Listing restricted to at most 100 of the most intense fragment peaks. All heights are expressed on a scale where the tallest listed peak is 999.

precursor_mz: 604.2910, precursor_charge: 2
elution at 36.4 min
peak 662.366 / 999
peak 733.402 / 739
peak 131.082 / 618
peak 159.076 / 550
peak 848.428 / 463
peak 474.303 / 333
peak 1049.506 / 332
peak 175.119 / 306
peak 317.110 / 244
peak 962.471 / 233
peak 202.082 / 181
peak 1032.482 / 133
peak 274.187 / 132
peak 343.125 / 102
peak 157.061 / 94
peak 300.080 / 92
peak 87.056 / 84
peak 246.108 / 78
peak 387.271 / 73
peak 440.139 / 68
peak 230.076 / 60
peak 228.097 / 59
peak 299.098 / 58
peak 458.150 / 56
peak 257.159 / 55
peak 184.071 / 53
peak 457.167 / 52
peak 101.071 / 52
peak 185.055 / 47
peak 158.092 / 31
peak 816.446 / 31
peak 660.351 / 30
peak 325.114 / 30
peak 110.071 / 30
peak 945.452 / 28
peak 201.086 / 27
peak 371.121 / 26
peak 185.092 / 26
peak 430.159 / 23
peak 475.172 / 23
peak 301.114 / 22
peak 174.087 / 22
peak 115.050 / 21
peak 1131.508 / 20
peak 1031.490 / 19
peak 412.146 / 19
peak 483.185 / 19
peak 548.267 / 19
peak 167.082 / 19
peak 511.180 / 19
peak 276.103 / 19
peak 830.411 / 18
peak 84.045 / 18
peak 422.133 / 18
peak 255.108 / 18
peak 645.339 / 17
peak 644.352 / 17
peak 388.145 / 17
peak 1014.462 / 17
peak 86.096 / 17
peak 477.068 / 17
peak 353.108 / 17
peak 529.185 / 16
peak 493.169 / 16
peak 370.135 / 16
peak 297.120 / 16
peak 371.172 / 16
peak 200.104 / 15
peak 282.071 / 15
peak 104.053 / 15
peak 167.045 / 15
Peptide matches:
1) SASNDAGMSIVR - 0.99
Molecular formula: C47H82N16O19S
Monoisotopic mass: 1206.5663 Da
Error: +1.0 ppm
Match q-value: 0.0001
Neutral mass: 1206.567 Da
Residues whose order the peaks leave open: S1-A2, G7-M8
Peak identities: {"y1+": 175.119, "y2+": 274.187, "y3+": 387.271, "y4+": 474.303, "y6+": 662.366, "y7+": 733.402, "y8+": 848.428, "y9+": 962.471, "y10+": 1049.506, "b2+": 159.076, "b3+": 246.108, "y1-NH3+": 158.092, "y2-NH3+": 257.159, "y6-H2O+": 644.352, "y6-NH3+": 645.339, "y8-H2O+": 830.411, "y9-NH3+": 945.452, "y10-H2O+": 1031.490, "y10-NH3+": 1032.482, "b3-H2O+": 228.097, "b4-NH3+": 343.125, "b5-H2O+": 457.167, "b5-NH3+": 458.150, "b6-NH3+": 529.185, "a2+": 131.082, "internal SN-CO": 174.087, "internal SN-H2O": 184.071, "internal SN": 202.082, "internal ND": 230.076, "internal GMS": 276.103, "internal SND-H2O": 299.098, "internal NDA": 301.114, "internal SND": 317.110, "internal ASND": 388.145, "imm L/I": 86.096, "imm N": 87.056, "imm M": 104.053}

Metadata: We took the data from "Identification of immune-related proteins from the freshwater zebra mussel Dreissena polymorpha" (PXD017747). The sample originates from Dreissena polymorpha. The proteins were cleaved with trypsin. Instrument | Q Exactive HF.